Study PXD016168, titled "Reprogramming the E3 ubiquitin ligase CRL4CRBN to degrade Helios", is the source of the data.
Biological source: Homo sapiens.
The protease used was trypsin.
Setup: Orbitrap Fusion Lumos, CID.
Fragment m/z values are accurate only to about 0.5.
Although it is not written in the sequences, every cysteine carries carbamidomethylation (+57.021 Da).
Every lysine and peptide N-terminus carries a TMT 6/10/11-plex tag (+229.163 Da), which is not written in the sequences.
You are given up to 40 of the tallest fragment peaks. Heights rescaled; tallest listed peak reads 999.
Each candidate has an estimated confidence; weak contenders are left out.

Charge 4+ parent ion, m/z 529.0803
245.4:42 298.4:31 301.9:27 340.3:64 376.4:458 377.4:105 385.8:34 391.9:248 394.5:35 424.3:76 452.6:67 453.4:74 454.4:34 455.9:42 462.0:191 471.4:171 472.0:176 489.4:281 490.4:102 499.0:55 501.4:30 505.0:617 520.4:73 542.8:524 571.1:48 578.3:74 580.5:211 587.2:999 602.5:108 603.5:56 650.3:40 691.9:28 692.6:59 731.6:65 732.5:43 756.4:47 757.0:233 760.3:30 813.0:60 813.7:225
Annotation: 376.4 -> y1, 489.4 -> y2, 602.5 -> y3, 650.3 -> y7++, 760.3 -> y9++, 298.4 -> b3++, 587.2 -> b6++, 391.9 -> b6+++, 691.9 -> b8++, 462.0 -> b8+++, 505.0 -> b9+++, 542.8 -> b10+++, 580.5 -> b11+++, 471.4 -> y6++ or y2-H2O, 377.4 -> y1 isotope, 490.4 -> y2 isotope, 603.5 -> y3 isotope
Candidate: HLDGYKPLELLK (99%)
Modified residues: only the fixed ones; Precursor mass error: +0.3 ppm; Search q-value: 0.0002; Observed mass: 2112.292 Da